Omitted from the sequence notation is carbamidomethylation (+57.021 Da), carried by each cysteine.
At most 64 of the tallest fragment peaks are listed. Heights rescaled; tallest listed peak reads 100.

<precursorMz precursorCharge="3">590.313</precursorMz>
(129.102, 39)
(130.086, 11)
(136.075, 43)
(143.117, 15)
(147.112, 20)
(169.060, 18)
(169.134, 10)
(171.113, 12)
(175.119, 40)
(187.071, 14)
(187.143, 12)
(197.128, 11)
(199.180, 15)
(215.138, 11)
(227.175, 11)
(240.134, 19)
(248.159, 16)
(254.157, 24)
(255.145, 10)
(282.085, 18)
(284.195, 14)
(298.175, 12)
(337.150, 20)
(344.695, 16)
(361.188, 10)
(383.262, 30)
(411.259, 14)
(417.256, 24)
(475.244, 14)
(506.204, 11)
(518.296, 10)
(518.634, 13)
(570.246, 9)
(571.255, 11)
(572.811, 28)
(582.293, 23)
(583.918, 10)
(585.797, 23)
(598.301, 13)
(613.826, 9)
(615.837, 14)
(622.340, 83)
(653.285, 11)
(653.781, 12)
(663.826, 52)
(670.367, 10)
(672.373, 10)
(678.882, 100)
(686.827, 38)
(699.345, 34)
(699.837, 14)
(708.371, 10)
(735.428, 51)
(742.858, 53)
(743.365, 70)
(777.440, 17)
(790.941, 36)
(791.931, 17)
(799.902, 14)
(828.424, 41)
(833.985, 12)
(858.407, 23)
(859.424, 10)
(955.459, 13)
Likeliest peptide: IGLISDERFQSFQTK
Estimated confidence: almost certain
Monoisotopic mass: 1767.9155 Da; Intensity explained: 22%; Backbone bonds with an ion: 7 of 14; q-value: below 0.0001; Protein: tRNA uridine 5-carboxymethylaminomethyl modification enzyme MnmG (mnmG, A0ABM5M390); Protein positions: 455-469; Precursor neutral mass: 1767.917 Da; Order not fixed by the main ion series: S5-D6, E7-Q13
Marked peaks:
743.37  y12++
828.42  y14++
129.10  y1-H2O
686.83  y11++
585.80  y9++
147.11  y1
248.16  y2
143.12  a2
284.20  b3
799.90  y13++
171.11  b2
130.09  y1-NH3

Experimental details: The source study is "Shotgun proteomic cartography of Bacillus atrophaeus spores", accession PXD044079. The origin of the sample is Bacillus atrophaeus ATCC 9372. Recorded for this sample: strain: ATCC 9372; material: spores; extract: SDS-PAGE single band, trypsin digest. The digest was prepared with trypsin. The instrument was Q Exactive HF.